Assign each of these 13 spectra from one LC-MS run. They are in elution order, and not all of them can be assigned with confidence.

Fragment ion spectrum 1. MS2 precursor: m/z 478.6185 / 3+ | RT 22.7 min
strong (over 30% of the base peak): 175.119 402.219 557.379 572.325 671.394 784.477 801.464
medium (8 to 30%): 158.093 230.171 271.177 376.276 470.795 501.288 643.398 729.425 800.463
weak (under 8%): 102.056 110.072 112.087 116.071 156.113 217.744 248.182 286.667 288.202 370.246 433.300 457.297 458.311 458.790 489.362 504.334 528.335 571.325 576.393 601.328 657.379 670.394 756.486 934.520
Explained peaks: 376.276 = y1, 489.362 = y2, 576.393 = y3, 457.297 = b2, 528.335 = b3, 657.379 = b4, 102.056 = imm(E), 230.171 = tag ion
Match: (+229.16)-VQAESNSIK(+229.16) (prob. 0.90)
Error: +3.2 ppm; Protein: Fibronectin type III domain containing 3a (Fndc3a, A0A8I6AXU9); Taxon: Rattus norvegicus

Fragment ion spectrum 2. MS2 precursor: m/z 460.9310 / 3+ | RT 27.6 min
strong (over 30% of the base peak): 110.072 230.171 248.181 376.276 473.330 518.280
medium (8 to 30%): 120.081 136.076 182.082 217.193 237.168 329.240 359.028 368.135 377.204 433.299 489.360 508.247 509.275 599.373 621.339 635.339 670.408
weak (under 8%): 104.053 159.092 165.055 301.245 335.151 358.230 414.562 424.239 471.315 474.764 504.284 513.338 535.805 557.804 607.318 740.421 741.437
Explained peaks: 376.276 = y1, 489.360 = y2, 377.204 = b1, 508.247 = b2, 607.318 = b3, 104.053 = imm(M), 230.171 = tag ion
Match: (+229.16)-M(+15.99)MVGNNLK(+229.16) (prob. 0.95)
Error: +3.0 ppm

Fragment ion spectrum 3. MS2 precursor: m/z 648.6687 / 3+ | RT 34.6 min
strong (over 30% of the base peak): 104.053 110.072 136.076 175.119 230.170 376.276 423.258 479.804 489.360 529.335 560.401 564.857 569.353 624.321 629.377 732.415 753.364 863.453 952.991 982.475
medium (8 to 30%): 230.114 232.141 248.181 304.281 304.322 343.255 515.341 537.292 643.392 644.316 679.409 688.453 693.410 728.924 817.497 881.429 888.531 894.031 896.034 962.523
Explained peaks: 175.119 = y1, 537.292 = y5, 624.321 = y6, 753.364 = y7, 881.429 = y8, 982.475 = y9, 343.255 = b1, 569.353 = b3, 732.415 = b4, 863.453 = b5, 962.523 = b6, 230.114 = TQ internal, 104.053 = imm(M), 110.072 = imm(H), 136.076 = imm(Y), 230.170 = tag ion
Match: (+229.16)-LPEYMVTQESGPAHR (prob. 0.99)
Error: +3.5 ppm; Protein: RISC-loading complex subunit TARBP2 (Tarbp2, Q3SWU0); Taxon: Rattus norvegicus

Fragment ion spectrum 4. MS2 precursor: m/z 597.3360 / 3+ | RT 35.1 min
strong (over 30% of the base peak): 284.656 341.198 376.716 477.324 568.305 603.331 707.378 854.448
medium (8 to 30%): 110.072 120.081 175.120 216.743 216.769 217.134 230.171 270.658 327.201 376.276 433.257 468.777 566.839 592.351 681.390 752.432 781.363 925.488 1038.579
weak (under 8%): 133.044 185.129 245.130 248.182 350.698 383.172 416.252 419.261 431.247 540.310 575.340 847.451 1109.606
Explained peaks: 376.276 = y1, 477.324 = y2, 592.351 = y3, 707.378 = y4, 854.448 = y5, 925.488 = y6, 1109.606 = y8, 431.247 = b2, 568.305 = b3, 284.656 = b3(2+), 681.390 = b4, 341.198 = b4(2+), 752.432 = b5, 376.716 = b5(2+), 433.257 = b6(2+), 468.777 = b7(2+), 603.331 = y9-NH3(2+), 540.310 = a3, 185.129 = IA internal, 110.072 = imm(H), 120.081 = imm(F), 230.171 = tag ion
Match: (+229.16)-NSHIALAFDDTK(+229.16) (prob. 0.99)
Error: +4.8 ppm

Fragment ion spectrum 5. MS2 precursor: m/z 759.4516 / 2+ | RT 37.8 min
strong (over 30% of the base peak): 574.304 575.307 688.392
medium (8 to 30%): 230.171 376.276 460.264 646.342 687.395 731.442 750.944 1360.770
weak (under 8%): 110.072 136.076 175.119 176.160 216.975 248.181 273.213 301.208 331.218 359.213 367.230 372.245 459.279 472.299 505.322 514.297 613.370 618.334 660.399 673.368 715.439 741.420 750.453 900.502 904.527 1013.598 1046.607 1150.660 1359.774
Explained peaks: 376.276 = y1, 505.322 = y2, 1046.607 = y7, 359.213 = b1, 472.299 = b2, 673.368 = b4, 900.502 = b6, 1013.598 = b7, 331.218 = a1, 750.453 = precursor-H2O(2+), 750.944 = precursor-NH3(2+), 230.171 = tag ion
Match: (+229.16)-EISNLNIEK(+229.16) (prob. 0.90)
Error: +1.3 ppm; Protein: Dystonin (Dst, A0A8I6B4H4); Taxon: Rattus norvegicus

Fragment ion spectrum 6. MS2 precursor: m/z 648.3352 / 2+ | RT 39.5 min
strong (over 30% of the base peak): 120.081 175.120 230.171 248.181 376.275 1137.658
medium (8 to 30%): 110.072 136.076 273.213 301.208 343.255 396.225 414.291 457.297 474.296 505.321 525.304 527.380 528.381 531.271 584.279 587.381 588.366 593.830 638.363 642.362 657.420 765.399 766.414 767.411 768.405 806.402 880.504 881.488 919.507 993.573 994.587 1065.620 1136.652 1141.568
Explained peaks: 175.120 = y1, 765.399 = y6, 531.271 = b2, 806.402 = b4, 120.081 = imm(F), 230.171 = tag ion
Match: (+229.16)-WDQFVSER (prob. 0.90)
Error: +3.8 ppm; Protein: Serine/threonine-protein kinase D2 (Prkd2, Q5XIS9); Taxon: Rattus norvegicus

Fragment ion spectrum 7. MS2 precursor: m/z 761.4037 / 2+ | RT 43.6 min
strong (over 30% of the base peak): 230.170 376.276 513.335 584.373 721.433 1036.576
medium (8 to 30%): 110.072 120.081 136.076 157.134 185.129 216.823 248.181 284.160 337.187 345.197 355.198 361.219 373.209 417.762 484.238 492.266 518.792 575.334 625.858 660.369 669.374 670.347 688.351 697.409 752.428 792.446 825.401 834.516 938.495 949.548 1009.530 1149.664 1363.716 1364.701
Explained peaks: 376.276 = y1, 697.409 = y4, 345.197 = b1, 492.266 = b2, 825.401 = b5, 120.081 = imm(F), 136.076 = imm(Y), 230.170 = tag ion
Match: (+229.16)-DFFADASYK(+229.16) (prob. 0.99)
Error: +0.8 ppm; Protein: Tectonic-2 (Tctn2, Q3B7D3); Taxon: Rattus norvegicus

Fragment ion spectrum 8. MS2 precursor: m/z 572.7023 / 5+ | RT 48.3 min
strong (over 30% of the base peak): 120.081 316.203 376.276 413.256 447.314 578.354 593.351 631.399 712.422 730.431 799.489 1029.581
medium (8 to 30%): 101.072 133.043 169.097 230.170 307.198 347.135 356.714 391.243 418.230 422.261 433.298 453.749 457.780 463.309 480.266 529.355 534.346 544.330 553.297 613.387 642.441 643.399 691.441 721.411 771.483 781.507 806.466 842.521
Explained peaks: 376.276 = y1, 433.298 = y2, 534.346 = y3, 631.399 = y4, 316.203 = y4(2+), 799.489 = y6, 480.266 = b2, 593.351 = b3, 721.411 = b4, 613.387 = y4-H2O, 307.198 = y4-H2O(2+), 391.243 = y6-H2O(2+), 101.072 = imm(Q), 120.081 = imm(F), 133.043 = imm(C(cam)), 230.170 = tag ion
Match: (+229.16)-YSIQNAQAAFC(+57.02)FSETIPAPTGK(+229.16) (prob. 0.90)
Error: +2.5 ppm; Protein: Somatotropin (Gh1, P01244); Taxon: Rattus norvegicus

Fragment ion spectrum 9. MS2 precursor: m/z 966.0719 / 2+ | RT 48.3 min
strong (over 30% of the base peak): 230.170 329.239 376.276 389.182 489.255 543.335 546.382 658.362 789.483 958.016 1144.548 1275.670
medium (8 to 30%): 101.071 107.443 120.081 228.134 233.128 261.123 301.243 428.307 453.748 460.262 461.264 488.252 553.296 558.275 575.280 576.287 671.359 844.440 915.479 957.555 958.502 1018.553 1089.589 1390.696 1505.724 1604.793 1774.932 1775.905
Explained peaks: 376.276 = y1, 957.555 = precursor-NH3(2+), 101.071 = imm(Q), 230.170 = tag ion
Match: (+229.16)-GVLSALTNAVQNTGK(+229.16) (prob. 0.55); (+229.16)-REVETLRAELEK(+229.16) (prob. 0.15); (+229.16)-VGLSALTNAVQNTGK(+229.16) (prob. 0.05); another sequence or form (prob. 0.25)
Probably co-isolated: (+229.16)-VVDDWANDGWGLK(+229.16), 2+, precursor 967.02. Ions: 428.307 = b2, 543.335 = b3, 546.382 = y3, 658.362 = b4, 789.483 = y5, 844.440 = b5, 915.479 = b6, 1018.553 = y7, 1089.589 = y8, 1144.548 = b8, 1275.670 = y9, 1390.696 = y10, 1505.724 = y11, 1604.793 = y12

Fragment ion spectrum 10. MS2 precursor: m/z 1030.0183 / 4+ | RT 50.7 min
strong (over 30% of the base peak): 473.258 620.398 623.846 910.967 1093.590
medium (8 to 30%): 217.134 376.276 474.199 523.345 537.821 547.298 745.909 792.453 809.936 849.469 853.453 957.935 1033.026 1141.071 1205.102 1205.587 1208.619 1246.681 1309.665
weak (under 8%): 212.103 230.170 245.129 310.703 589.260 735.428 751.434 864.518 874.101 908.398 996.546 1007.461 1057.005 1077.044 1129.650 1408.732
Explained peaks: 376.276 = y1, 523.345 = y2, 620.398 = y3, 310.703 = y3(2+), 735.428 = y4, 792.453 = y5, 849.469 = y6, 996.546 = y7, 1093.590 = y8, 547.298 = y8(2+), 1208.619 = y9, 1309.665 = y10, 1408.732 = y11, 473.258 = b3, 537.821 = b6(2+), 1246.681 = b8, 623.846 = b8(2+), 745.909 = b10(2+), 809.936 = b11(2+), 853.453 = b12(2+), 910.967 = b13(2+), 1033.026 = b15(2+), 1141.071 = b17(2+), 1205.102 = b18(2+), 217.134 = PF-CO internal, 245.129 = PF internal, 474.199 = PFGGD internal, 589.260 = PFSEQ internal, 230.170 = tag ion
Match: (+229.16)-GADPFK(+229.16)GDPFQSDPFSEQQTAVTDPFGGDPFK(+229.16) (prob. 0.99)
Error: +1.9 ppm; Protein: Epidermal growth factor receptor substrate 15-like 1 (Eps15l1, A0A8I6A726); Taxon: Rattus norvegicus

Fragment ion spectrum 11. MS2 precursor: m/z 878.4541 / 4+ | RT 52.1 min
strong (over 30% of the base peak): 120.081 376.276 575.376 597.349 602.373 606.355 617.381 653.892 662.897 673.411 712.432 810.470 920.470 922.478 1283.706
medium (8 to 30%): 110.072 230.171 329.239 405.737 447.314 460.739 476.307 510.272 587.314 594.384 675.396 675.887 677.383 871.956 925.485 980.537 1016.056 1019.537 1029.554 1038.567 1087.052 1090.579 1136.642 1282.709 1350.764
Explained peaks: 376.276 = y1, 447.314 = y2, 594.384 = y3, 925.485 = y6, 1038.567 = y7, 871.956 = y14(2+), 922.478 = y15(2+), 1087.052 = y18(2+), 677.383 = b4, 920.470 = b6, 1019.537 = b7, 1090.579 = b8, 110.072 = imm(H), 120.081 = imm(F), 230.171 = tag ion
Match: (+229.16)-AFTQQDVATFSELTGDANPLHLSEDFAK(+229.16) (prob. 0.90)
Error: +4.3 ppm; Protein: Ribonuclease P/MRP subunit p14 (Rpp14, A0A8I6A0M8); Taxon: Rattus norvegicus

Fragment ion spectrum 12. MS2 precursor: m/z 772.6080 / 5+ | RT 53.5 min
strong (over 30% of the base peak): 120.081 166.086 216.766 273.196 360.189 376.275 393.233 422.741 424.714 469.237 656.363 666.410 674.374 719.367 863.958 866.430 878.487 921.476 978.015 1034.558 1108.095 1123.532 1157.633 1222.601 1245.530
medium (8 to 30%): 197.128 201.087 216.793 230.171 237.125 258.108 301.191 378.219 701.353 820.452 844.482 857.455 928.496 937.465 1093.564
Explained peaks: 666.410 = y6, 878.487 = y8, 820.452 = y13(2+), 863.958 = y14(2+), 921.476 = y15(2+), 978.015 = y16(2+), 1034.558 = y17(2+), 1108.095 = y18(2+), 1157.633 = y19(2+), 393.233 = b1, 674.374 = b4, 844.482 = b6, 656.363 = b4-H2O, 201.087 = AE internal, 258.108 = DAA internal, 120.081 = imm(F), 230.171 = tag ion
Match: (+229.16)-YPPSVAESDAADIVFLIDSSDAMK(+229.16)PDGIAHIR (prob. 0.90)
Error: +3.1 ppm

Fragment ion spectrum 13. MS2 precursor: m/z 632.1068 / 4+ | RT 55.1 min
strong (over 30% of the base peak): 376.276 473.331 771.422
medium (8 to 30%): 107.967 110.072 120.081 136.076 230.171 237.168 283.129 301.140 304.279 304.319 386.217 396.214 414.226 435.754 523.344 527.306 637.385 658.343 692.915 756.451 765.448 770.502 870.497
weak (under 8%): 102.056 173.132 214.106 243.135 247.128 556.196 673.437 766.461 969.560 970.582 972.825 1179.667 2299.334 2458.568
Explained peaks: 376.276 = y1, 473.331 = y2, 237.168 = y2(2+), 673.437 = y4, 770.502 = y5, 658.343 = b4, 771.422 = b5, 870.497 = b6, 969.560 = b7, 243.135 = EI internal, 102.056 = imm(E), 230.171 = tag ion
Match: (+229.16)-MPAEIVVLLDSEDNPSLPK(+229.16) (prob. 0.90)
Error: +4.6 ppm; Protein: Spindlin interactor and repressor of chromatin binding (Spindoc, A0A0G2KB48); Taxon: Rattus norvegicus

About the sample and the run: Organism(s): Rattus norvegicus. Sample conditions: material: adenohypophysis; multiplexed conditions: negative control and GnRH (gonadorelin) treated. Proteolytic enzyme: trypsin. Spectra were acquired by HCD fragmentation; the instrument was Q Exactive HF.